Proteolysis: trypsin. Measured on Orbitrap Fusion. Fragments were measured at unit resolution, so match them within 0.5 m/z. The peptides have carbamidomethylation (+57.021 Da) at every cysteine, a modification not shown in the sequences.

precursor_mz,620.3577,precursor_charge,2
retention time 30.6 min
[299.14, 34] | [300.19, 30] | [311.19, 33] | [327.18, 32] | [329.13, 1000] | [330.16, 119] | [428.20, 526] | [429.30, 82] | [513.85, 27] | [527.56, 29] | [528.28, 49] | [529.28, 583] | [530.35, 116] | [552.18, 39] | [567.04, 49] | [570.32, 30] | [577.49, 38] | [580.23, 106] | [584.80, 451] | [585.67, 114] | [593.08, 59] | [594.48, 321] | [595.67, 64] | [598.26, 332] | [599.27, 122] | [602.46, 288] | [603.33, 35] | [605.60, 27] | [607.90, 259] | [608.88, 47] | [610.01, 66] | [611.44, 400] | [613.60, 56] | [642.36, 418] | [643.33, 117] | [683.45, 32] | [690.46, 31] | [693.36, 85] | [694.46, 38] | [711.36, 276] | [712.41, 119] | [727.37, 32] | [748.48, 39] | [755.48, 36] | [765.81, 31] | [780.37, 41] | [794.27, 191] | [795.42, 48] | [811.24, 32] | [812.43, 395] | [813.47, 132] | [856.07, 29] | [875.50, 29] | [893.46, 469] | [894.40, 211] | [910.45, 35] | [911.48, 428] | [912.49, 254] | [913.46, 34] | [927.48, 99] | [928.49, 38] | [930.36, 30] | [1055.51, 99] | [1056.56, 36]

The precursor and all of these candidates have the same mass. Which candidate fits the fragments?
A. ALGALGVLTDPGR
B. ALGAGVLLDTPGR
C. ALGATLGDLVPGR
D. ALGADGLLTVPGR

Candidate D, ALGADGLLTVPGR. Compare the matched b and y ions: 7 for A, 7 for B, 9 for C and 13 for D.

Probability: 99%
Fragment assignments:
329.13,y3
529.28,y5
642.36,y6
755.48,y7
812.43,y8
927.48,y9
1055.51,y11
528.28,y11++
584.80,y12++
598.26,b7
711.36,b8
911.48,b10
311.19,y3-H2O
910.45,y9-NH3
580.23,b7-H2O
693.36,b8-H2O
893.46,b10-H2O
570.32,a7
428.20,y4 or b5
611.44,precursor-H2O++
530.35,y5 isotope
599.27,b7 isotope
643.33,y6 isotope
694.46,b8-H2O isotope
712.41,b8 isotope
813.47,y8 isotope
894.40,b10-H2O isotope
912.49,b10 isotope
928.49,y9 isotope
1056.56,y11 isotope